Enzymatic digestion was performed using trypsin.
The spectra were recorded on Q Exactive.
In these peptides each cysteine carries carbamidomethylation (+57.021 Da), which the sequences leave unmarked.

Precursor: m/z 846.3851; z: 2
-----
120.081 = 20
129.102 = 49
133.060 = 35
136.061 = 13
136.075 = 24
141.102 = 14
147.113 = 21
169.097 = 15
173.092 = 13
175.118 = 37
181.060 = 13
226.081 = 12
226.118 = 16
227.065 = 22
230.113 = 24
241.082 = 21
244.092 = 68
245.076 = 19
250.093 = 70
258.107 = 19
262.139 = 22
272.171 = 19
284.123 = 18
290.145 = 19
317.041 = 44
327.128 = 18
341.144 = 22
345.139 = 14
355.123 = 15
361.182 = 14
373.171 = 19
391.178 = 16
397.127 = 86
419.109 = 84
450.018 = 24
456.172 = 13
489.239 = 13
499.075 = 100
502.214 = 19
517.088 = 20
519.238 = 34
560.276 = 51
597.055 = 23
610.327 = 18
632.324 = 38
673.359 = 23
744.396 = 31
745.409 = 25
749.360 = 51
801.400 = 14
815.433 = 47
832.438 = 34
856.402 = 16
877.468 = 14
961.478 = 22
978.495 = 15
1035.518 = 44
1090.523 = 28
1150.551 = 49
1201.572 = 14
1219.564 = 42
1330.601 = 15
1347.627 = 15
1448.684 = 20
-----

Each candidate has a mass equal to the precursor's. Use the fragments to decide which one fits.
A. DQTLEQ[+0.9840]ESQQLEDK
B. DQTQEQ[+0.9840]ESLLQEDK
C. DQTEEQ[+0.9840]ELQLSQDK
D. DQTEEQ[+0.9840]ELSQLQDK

B fits best.

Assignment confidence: very high, 99%
Fragment matches: y1 at 147.113, y2 at 262.139, y3 at 391.178, y4 at 519.238, y5 at 632.324, y6 at 745.409, y7 at 832.438, y8 at 961.478, y9 at 1090.523, y10 at 1219.564, y11 at 1347.627, y12 at 1448.684, b2 at 244.092, b3 at 345.139, y1-H2O at 129.102, y3-H2O at 373.171, y4-NH3 at 502.214, y11-NH3 at 1330.601, b2-H2O at 226.081, b2-NH3 at 227.065, b3-H2O at 327.128, b4-NH3 at 456.172